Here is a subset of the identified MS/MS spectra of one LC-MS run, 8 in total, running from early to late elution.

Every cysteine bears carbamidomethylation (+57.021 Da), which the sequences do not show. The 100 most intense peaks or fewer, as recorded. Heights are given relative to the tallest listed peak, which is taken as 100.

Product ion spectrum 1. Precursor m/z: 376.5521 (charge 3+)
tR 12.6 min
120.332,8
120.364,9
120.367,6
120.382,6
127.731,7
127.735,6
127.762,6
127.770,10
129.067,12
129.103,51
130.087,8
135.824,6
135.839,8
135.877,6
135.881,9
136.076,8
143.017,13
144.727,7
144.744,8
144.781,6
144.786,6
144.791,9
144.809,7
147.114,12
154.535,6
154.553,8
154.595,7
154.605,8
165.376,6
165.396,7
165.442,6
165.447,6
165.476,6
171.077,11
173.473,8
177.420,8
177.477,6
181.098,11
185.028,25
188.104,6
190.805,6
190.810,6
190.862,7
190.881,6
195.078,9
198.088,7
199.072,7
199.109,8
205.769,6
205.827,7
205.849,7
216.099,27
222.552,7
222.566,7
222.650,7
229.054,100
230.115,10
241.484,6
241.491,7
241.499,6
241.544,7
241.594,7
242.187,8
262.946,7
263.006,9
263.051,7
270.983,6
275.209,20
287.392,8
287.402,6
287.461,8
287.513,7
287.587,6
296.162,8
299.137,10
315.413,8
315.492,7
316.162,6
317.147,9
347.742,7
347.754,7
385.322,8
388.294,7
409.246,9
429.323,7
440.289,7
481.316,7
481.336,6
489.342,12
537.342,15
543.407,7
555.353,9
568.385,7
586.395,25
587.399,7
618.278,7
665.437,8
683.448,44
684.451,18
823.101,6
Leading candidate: TNTQPPTIKK, probability 99%
Modifications: none
Intensity explained: 32%
Peak annotations:
- y1-H2O, 129.103
- y1-NH3, 130.087
- y1, 147.114
- a2, 188.104
- b2-H2O, 198.088
- b2-NH3, 199.072
- b2, 216.099
- y2, 275.209
- PPT internal, 296.162
- b3-H2O, 299.137
- b3, 317.147
- y3, 388.294
- PPTI internal, 409.246
- PTIK internal, 440.289
- y4, 489.342
- PPTIK internal, 537.342
- y5-H2O, 568.385
- y5, 586.395
- y5 M+1, 587.399
- y6-H2O, 665.437
- y6, 683.448
- y6 M+1, 684.451

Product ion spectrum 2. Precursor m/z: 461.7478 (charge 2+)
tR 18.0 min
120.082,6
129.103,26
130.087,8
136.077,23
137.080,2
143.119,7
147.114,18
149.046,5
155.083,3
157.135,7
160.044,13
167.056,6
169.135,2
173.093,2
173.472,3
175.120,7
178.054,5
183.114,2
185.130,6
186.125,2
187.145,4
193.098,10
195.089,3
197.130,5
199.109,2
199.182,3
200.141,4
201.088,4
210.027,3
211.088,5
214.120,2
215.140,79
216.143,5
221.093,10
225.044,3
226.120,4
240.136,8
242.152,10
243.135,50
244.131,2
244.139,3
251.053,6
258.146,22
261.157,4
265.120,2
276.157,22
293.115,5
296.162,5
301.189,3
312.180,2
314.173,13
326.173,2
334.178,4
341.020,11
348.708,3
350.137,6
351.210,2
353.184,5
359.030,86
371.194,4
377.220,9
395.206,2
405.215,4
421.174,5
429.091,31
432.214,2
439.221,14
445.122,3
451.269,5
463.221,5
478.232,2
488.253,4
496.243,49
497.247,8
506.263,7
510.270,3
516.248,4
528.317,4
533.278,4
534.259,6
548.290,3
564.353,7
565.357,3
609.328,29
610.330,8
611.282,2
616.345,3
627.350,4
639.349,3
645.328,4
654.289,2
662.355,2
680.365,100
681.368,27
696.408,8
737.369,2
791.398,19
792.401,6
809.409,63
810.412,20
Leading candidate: IEALGYEK, probability 99%
Modifications: none
Intensity explained: 66%
Protein match: DNA-directed RNA polymerase subunit beta' (rpoC, Q1Q127)
Species: Kuenenia stuttgartiensis
Peak annotations:
- y1-H2O, 129.103
- y1-NH3, 130.087
- imm. Y, 136.077
- imm. Y M+1, 137.080
- y1, 147.114
- AL-CO internal, 157.135
- EA-CO internal, 173.093
- AL internal, 185.130
- GY-CO internal, 193.098
- EA internal, 201.088
- a2, 215.140
- a2 M+1, 216.143
- GY internal, 221.093
- ALG internal, 242.152
- b2, 243.135
- b2 M+1, 244.139
- y2-H2O, 258.146
- YE-CO internal, 265.120
- y2, 276.157
- YE internal, 293.115
- b3-H2O, 296.162
- b3, 314.173
- LGY internal, 334.178
- GYE internal, 350.137
- EALG internal, 371.194
- ALGY internal, 405.215
- y3, 439.221
- LGYE internal, 463.221
- y4-H2O, 478.232
- y4, 496.243
- y4 M+1, 497.247
- y5, 609.328
- y5 M+1, 610.330
- y6-H2O, 662.355
- y6, 680.365
- y6 M+1, 681.368
- y7-H2O, 791.398
- y7-H2O M+1, 792.401
- y7, 809.409
- y7 M+1, 810.412

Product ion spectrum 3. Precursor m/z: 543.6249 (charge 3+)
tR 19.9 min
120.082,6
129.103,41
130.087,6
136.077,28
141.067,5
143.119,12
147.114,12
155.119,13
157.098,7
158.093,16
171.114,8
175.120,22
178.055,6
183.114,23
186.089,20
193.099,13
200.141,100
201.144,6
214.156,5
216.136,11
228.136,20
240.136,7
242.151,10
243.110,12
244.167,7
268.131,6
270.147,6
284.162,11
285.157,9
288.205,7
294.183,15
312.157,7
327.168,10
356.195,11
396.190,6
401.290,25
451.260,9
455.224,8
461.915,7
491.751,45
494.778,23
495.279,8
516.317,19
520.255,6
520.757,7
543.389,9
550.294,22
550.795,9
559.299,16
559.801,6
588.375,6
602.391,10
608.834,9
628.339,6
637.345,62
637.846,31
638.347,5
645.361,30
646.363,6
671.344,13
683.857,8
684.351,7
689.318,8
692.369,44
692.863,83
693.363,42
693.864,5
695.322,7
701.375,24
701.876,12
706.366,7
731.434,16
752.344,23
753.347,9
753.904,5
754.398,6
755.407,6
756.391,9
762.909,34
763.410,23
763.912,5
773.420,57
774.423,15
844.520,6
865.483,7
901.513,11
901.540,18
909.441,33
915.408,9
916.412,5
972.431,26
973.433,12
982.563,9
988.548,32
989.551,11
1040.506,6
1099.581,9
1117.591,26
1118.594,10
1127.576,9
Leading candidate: NLQGVESKQEDLIR, probability 99%
Modifications: none
Intensity explained: 61%
Peak annotations:
- GV-CO internal, 129.103
- GV internal, 157.098
- y1-NH3, 158.093
- y1, 175.120
- QG internal, 186.089
- a2, 200.141
- a2 M+1, 201.144
- LQ-CO internal, 214.156
- SK internal, 216.136
- b2, 228.136
- LQ internal, 242.151
- QGV internal, 285.157
- y2, 288.205
- b3, 356.195
- b4-NH3, 396.190
- y3, 401.290
- y7²⁺, 451.260
- y8²⁺, 494.778
- y8²⁺ M+1, 495.279
- y4, 516.317
- y9-H2O²⁺, 550.294
- y9-H2O²⁺ M+1, 550.795
- y9²⁺, 559.299
- y9²⁺ M+1, 559.801
- y10²⁺, 608.834
- y5-NH3, 628.339
- y11²⁺, 637.345
- y11²⁺ M+1, 637.846
- y11²⁺ M+2, 638.347
- y5, 645.361
- y5 M+1, 646.363
- b12²⁺, 671.344
- y12-H2O²⁺, 692.369
- y12-NH3²⁺, 692.863
- y12-NH3²⁺ M+1, 693.363
- y12-NH3²⁺ M+2, 693.864
- y12²⁺, 701.375
- y12²⁺ M+1, 701.876
- y6-NH3, 756.391
- y6, 773.420
- y6 M+1, 774.423
- y7, 901.513
- y8, 988.548
- y8 M+1, 989.551
- y9-H2O, 1099.581
- y9, 1117.591
- y9 M+1, 1118.594

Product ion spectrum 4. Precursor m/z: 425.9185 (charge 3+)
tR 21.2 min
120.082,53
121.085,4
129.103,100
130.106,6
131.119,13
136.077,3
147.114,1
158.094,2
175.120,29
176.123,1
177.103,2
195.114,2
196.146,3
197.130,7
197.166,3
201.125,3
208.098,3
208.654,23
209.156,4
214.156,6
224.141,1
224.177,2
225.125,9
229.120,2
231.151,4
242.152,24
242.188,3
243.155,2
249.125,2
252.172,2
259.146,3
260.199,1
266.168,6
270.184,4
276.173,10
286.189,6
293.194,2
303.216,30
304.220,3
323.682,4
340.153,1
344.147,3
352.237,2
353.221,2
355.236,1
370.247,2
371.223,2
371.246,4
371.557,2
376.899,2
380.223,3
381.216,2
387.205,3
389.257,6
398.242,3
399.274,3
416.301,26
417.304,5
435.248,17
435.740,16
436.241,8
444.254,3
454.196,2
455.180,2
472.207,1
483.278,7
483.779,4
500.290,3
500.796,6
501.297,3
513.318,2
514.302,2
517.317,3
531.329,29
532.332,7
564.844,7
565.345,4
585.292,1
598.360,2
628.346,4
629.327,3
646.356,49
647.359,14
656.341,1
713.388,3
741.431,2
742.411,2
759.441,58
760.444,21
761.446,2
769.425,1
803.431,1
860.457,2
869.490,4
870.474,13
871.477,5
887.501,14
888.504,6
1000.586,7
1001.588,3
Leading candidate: FKLQIDDIKR, probability 99%
Modifications: none
Intensity explained: 74%
Protein match: Exonuclease SbcC (KsCSTR_07100, Q1PZM2)
Species: Kuenenia stuttgartiensis
Peak annotations:
- imm. F, 120.082
- imm. F M+1, 121.085
- y1-NH3, 158.094
- y1, 175.120
- y1 M+1, 176.123
- ID-CO internal, 201.125
- y3²⁺, 208.654
- y3²⁺ M+1, 209.156
- LQ-CO internal, 214.156
- ID internal, 229.120
- LQ internal, 242.152
- KL internal, 242.188
- LQ internal M+1, 243.155
- b2-NH3, 259.146
- y4²⁺, 266.168
- b2, 276.173
- y2-NH3, 286.189
- y2, 303.216
- y2 M+1, 304.220
- y5²⁺, 323.682
- IDD internal, 344.147
- LQI internal, 355.236
- KLQ internal, 370.247
- y6-H2O²⁺, 371.223
- b3-H2O, 371.246
- y9³⁺, 376.899
- y6²⁺, 380.223
- b3, 389.257
- y3-NH3, 399.274
- y3, 416.301
- y3 M+1, 417.304
- y7-H2O²⁺, 435.248
- y7-NH3²⁺, 435.740
- y7-NH3²⁺ M+1, 436.241
- y7²⁺, 444.254
- QIDD internal, 472.207
- b4-NH3, 500.290
- y8²⁺, 500.796
- y8²⁺ M+1, 501.297
- y4-H2O, 513.318
- y4-NH3, 514.302
- b4, 517.317
- y4, 531.329
- y4 M+1, 532.332
- y9²⁺, 564.844
- y9²⁺ M+1, 565.345
- y5-H2O, 628.346
- y5-NH3, 629.327
- y5, 646.356
- y5 M+1, 647.359
- y6-H2O, 741.431
- y6-NH3, 742.411
- y6, 759.441
- y6 M+1, 760.444
- y6 M+2, 761.446
- b7, 860.457
- y7-H2O, 869.490
- y7-NH3, 870.474
- y7-NH3 M+1, 871.477
- y7, 887.501
- y7 M+1, 888.504
- y8, 1000.586
- y8 M+1, 1001.588

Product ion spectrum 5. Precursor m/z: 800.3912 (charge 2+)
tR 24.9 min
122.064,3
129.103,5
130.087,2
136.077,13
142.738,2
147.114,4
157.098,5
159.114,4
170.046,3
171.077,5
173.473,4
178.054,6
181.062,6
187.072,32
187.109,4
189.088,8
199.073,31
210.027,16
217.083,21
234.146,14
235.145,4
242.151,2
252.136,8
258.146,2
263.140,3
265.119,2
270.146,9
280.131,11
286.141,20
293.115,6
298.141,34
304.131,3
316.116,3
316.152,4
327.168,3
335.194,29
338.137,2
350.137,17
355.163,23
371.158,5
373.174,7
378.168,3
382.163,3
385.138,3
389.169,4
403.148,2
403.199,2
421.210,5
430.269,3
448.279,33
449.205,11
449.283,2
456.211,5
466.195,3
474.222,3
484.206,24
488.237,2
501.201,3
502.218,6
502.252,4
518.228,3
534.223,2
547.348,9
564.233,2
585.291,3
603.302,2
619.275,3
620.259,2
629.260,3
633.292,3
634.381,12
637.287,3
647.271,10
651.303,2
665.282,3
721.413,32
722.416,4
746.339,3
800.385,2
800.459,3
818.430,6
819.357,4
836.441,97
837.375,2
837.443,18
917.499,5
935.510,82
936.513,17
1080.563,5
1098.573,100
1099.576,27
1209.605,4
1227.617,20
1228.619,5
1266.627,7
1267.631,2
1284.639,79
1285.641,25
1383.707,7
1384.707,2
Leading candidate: ESVGEYVDSSVLTSK, probability 99%
Modifications: none
Intensity explained: 86%
Peak annotations:
- y1-H2O, 129.103
- y1-NH3, 130.087
- imm. Y, 136.077
- y1, 147.114
- VG internal, 157.098
- SV-CO internal, 159.114
- GE internal, 187.072
- SV internal, 187.109
- a2, 189.088
- b2-H2O, 199.073
- b2, 217.083
- y2, 234.146
- YV-CO internal, 235.145
- YV internal, 263.140
- EY-CO internal, 265.119
- VGE internal, 286.141
- EY internal, 293.115
- b3-H2O, 298.141
- b3, 316.152
- y3, 335.194
- GEY internal, 350.137
- b4-H2O, 355.163
- b4, 373.174
- YVD internal, 378.168
- VDSS internal, 389.169
- y4-H2O, 430.269
- y4, 448.279
- VGEY internal, 449.205
- y4 M+1, 449.283
- a5, 474.222
- b5-H2O, 484.206
- b5, 502.218
- y5, 547.348
- y6, 634.381
- a6, 637.287
- b6-H2O, 647.271
- b6, 665.282
- y7, 721.413
- y7 M+1, 722.416
- b7-H2O, 746.339
- y8-H2O, 818.430
- y8, 836.441
- y8 M+1, 837.443
- y9-H2O, 917.499
- y9, 935.510
- y9 M+1, 936.513
- y10-H2O, 1080.563
- y10, 1098.573
- y10 M+1, 1099.576
- y11-H2O, 1209.605
- y11, 1227.617
- y11 M+1, 1228.619
- y12-H2O, 1266.627
- y12-H2O M+1, 1267.631
- y12, 1284.639
- y12 M+1, 1285.641
- y13, 1383.707
- y13 M+1, 1384.707

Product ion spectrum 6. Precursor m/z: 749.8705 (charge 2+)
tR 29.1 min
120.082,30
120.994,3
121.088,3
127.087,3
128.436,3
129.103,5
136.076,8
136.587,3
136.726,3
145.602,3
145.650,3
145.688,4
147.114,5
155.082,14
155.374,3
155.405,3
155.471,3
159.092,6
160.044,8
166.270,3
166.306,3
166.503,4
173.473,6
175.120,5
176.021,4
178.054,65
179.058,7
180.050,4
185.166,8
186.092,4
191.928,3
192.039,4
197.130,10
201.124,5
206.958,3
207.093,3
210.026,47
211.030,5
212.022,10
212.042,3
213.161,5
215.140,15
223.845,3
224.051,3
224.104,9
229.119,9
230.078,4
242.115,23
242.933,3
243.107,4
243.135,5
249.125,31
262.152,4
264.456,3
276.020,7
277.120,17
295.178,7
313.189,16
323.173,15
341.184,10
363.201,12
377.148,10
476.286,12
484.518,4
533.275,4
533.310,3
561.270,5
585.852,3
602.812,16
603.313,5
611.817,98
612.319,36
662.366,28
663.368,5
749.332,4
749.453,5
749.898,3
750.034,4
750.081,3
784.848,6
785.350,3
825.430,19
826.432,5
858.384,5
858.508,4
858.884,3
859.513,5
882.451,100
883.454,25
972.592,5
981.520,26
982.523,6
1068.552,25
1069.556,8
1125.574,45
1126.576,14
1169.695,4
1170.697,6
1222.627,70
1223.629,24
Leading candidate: FEPGSVGYWITSR, probability 99%
Modifications: none
Intensity explained: 65%
Protein match: Protein translocase subunit SecY (secY, Q1Q157)
Species: Kuenenia stuttgartiensis
Peak annotations:
- imm. F, 120.082
- PG-CO internal, 127.087
- imm. Y, 136.076
- PG internal, 155.082
- imm. W, 159.092
- y1, 175.120
- IT-H2O internal, 197.130
- IT internal, 215.140
- PGS-H2O internal, 224.104
- PGS internal, 242.115
- a2, 249.125
- y2, 262.152
- b2, 277.120
- PGSV internal, 341.184
- y3, 363.201
- y4, 476.286
- PGSVGY internal, 561.270
- y11-H2O²⁺, 602.812
- y11-H2O²⁺ M+1, 603.313
- y11²⁺, 611.817
- y11²⁺ M+1, 612.319
- y5, 662.366
- y5 M+1, 663.368
- y6, 825.430
- y6 M+1, 826.432
- y7, 882.451
- y7 M+1, 883.454
- y8, 981.520
- y8 M+1, 982.523
- y9, 1068.552
- y9 M+1, 1069.556
- y10, 1125.574
- y10 M+1, 1126.576
- y11, 1222.627
- y11 M+1, 1223.629

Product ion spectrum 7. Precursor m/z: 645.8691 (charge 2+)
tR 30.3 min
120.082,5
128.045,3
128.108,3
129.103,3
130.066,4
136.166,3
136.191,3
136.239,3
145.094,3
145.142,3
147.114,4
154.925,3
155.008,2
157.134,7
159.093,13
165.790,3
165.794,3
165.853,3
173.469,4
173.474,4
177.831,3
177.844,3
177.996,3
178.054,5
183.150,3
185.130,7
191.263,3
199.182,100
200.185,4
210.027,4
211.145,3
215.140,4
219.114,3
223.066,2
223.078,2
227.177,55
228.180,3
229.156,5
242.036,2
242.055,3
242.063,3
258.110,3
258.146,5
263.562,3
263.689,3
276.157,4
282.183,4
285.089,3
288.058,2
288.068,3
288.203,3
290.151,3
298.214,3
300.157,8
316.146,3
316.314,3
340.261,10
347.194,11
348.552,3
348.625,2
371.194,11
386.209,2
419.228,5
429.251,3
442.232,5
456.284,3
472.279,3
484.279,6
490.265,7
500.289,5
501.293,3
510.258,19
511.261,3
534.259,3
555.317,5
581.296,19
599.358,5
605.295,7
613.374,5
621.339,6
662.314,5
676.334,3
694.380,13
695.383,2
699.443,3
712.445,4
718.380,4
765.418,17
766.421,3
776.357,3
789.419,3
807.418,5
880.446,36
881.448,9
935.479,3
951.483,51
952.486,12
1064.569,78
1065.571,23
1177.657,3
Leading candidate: LILADALAYAEK, probability 99%
Modifications: none
Intensity explained: 69%
Protein match: Probable cytosol aminopeptidase (pepA, Q1Q646)
Species: Kuenenia stuttgartiensis
Peak annotations:
- y1-H2O, 129.103
- y1, 147.114
- LA-CO internal, 157.134
- LA internal, 185.130
- a2, 199.182
- a2 M+1, 200.185
- b2, 227.177
- b2 M+1, 228.180
- ADA internal, 258.110
- y2-H2O, 258.146
- y2, 276.157
- ILA internal, 298.214
- LAD internal, 300.157
- b3, 340.261
- y3, 347.194
- LADA internal, 371.194
- ALAY internal, 419.228
- y4, 510.258
- y4 M+1, 511.261
- y5, 581.296
- y6, 694.380
- y6 M+1, 695.383
- y7, 765.418
- y7 M+1, 766.421
- y8, 880.446
- y8 M+1, 881.448
- y9, 951.483
- y9 M+1, 952.486
- y10, 1064.569
- y10 M+1, 1065.571
- y11, 1177.657

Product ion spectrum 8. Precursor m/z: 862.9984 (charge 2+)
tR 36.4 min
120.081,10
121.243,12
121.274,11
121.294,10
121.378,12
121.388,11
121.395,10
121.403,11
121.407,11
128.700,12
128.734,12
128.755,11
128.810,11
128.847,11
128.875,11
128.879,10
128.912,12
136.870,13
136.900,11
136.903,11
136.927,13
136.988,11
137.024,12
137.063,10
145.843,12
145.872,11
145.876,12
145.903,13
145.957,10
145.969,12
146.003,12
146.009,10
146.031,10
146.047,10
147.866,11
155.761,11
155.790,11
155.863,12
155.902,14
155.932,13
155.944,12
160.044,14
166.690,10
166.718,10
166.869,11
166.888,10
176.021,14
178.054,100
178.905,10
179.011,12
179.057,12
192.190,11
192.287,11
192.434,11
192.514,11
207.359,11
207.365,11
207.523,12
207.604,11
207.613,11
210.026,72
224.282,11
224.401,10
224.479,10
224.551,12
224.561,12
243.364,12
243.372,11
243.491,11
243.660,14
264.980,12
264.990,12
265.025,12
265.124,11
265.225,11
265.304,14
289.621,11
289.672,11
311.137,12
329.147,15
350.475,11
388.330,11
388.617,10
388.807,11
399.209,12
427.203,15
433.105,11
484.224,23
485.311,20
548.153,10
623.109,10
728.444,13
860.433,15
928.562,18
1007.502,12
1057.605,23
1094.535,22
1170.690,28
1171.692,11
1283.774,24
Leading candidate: EAQILLETVNIVLNR, probability 90%
Modifications: none
Intensity explained: 11%
Protein match: Serine hydroxymethyltransferase (glyA, A0A2C9CE24)
Species: Kuenenia stuttgartiensis
Peak annotations:
- b3-H2O, 311.137
- b3, 329.147
- y6, 728.444
- y8, 928.562
- y9, 1057.605
- y10, 1170.690
- y10 M+1, 1171.692
- y11, 1283.774

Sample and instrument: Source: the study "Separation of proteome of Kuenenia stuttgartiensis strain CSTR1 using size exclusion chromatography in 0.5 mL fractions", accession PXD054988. This sample is of Candidatus Kuenenia stuttgartensis origin. Experimental condition: run type: fraction series; strain: CSTR1; material: cell extract; extract: size exclusion fraction F3 (0.5 mL); fraction: F3. Cleaved with trypsin. The spectra come from Orbitrap Fusion, and fragmentation was by HCD.